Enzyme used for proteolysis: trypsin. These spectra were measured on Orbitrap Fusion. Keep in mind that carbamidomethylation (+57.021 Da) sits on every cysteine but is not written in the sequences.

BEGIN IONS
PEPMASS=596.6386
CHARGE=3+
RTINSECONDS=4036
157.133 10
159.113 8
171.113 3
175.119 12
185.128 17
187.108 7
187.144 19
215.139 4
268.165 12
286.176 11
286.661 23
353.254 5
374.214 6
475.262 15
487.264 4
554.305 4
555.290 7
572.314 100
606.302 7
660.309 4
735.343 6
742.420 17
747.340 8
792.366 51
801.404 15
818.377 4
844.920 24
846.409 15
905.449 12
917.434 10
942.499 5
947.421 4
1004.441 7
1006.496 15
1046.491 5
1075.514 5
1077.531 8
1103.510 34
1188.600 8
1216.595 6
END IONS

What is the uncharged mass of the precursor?
Subtract 1.00728 from the m/z and multiply the result by 3: 1786.894 Da.

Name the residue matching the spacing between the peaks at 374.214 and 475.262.
For a gap of 101.048, the match is threonine (T), with residue mass 101.048.

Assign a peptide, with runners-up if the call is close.
1. VSGSRPFDAEGLPTQAR (99%)

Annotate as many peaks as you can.
572.314 = y5 | 1103.510 = b11 | 844.920 = y16²⁺ | 286.661 = y5²⁺ | 742.420 = y7 | 475.262 = y4 | 846.409 = b8 | 801.404 = y15²⁺ | 175.119 = y1 | 268.165 = int(GLP) | 159.113 = a2 | 1188.600 = a12 | 555.290 = y5-NH3 | 187.108 = b2 | 374.214 = y3 | 1216.595 = b12 | 1075.514 = a11 | 1046.491 = b10 | 942.499 = y9 | 554.305 = y5-H2O | 487.264 = b5 | 171.113 = int(GL)
Probable co-eluting peptide: IATIGENMSVR [z=2] - 185.128 = b2 | 286.176 = b3 | 606.302 = y5 | 735.343 = y6 | 792.366 = y7 | 905.449 = y8 | 917.434 = b9 | 1006.496 = y9 | 1077.531 = y10